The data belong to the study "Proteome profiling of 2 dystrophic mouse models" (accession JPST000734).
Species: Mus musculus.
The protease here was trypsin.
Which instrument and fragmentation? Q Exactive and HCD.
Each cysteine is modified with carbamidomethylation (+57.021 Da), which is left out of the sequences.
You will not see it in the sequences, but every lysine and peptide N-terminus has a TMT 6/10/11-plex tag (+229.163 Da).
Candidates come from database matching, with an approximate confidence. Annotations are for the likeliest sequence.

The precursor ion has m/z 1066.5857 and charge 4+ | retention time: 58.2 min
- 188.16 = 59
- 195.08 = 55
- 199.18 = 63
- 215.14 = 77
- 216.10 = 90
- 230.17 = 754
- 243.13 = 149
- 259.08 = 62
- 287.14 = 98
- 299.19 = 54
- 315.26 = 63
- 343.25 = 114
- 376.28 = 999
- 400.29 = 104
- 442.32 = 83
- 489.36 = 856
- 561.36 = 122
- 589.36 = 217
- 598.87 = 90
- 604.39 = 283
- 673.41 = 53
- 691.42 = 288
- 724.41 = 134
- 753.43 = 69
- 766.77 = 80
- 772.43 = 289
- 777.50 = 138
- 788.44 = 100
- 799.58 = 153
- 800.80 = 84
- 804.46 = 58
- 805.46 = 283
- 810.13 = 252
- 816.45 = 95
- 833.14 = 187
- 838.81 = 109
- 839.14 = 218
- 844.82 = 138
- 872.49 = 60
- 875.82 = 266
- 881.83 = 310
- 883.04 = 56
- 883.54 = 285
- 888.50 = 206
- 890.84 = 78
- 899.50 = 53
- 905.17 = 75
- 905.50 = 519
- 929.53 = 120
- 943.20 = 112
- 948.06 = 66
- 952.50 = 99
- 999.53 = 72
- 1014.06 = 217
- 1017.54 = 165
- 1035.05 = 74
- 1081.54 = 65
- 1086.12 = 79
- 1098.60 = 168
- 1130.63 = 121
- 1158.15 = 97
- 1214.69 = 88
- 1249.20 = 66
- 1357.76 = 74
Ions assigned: 215.14 [int. LE-CO]; 216.10 [int. SQ]; 230.17 [cleaved tag]; 243.13 [int. LE]; 287.14 [int. SQA]; 315.26 [a1]; 343.25 [b1]; 376.28 [y1]; 400.29 [b3^2+]; 442.32 [b2]; 489.36 [y2]; 589.36 [b10^3+]; 598.87 [b7^2+]; 604.39 [y3]; 673.41 [y4-H2O]; 691.42 [y4]; 724.41 [b13^3+]; 753.43 [b14^3+]; 772.43 [b15^3+]; 777.50 [b8^2+]; 788.44 [y5-NH3]; 799.58 [b3]; 805.46 [y5]; 810.13 [b16^3+]; 839.14 [b17^3+]; 881.83 [b18^3+]; 883.54 [b10^2+]; 888.50 [y6-CH4SO]; 905.50 [b19^3+]; 943.20 [b20^3+]; 948.06 [b11^2+]; 952.50 [y6]; 1017.54 [y7-CH4SO]; 1081.54 [y7]; 1086.12 [b13^2+]; 1130.63 [y8-CH4SO]; 1158.15 [b15^2+]; 1214.69 [b16^2+]; 1249.20 [b17-H2O^2+]; 1357.76 [b19^2+]
Proposed peptides:
#1 IVKPNGEKPDEFESGISQALLELEM[+15.9949]NSDLK (confidence 0.99)
Modified residues: oxidation on M25
Calculated monoisotopic mass: 4262.3167 Da
Precursor mass error: -0.7 ppm
Share of listed intensity explained: 78%
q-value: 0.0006
Organism: Mus musculus
Precursor neutral mass: 4262.314 Da